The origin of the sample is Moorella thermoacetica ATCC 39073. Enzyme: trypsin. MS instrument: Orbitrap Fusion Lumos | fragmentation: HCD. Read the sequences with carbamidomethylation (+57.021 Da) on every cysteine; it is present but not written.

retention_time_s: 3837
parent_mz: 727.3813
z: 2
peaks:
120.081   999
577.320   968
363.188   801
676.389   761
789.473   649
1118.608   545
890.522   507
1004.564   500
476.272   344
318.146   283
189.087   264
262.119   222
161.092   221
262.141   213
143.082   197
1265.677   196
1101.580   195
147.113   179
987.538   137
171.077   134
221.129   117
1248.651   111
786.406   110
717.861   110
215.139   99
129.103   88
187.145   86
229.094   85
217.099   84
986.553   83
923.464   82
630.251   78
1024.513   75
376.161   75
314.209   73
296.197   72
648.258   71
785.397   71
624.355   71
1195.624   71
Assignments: 147.113 is y1, 262.141 is y2, 363.188 is y3, 476.272 is y4, 577.320 is y5, 676.389 is y6, 789.473 is y7, 890.522 is y8, 1004.564 is y9, 1118.608 is y10, 1265.677 is y11, 189.087 is b2, 129.103 is y1-18, 986.553 is y9-18, 987.538 is y9-17, 1101.580 is y10-17, 1248.651 is y11-17, 171.077 is b2-18, 318.146 is b3-18, 648.258 is b6-17, 161.092 is a2, 187.145 is TL-28 internal, 215.139 is TL internal, 229.094 is NN internal, 262.119 is FN internal, 296.197 is TLV-18 internal, 314.209 is TLV internal, 376.161 is FNN internal, 120.081 is F immonium
Putative IDs:
1) STFNNTLVTITDK (0.99)
Molecular formula: C63H104N16O23
Mass error: +1.4 ppm
Share of listed intensity explained: 89%
Bonds covered: 11 of 12
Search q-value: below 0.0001
Organism: Moorella thermoacetica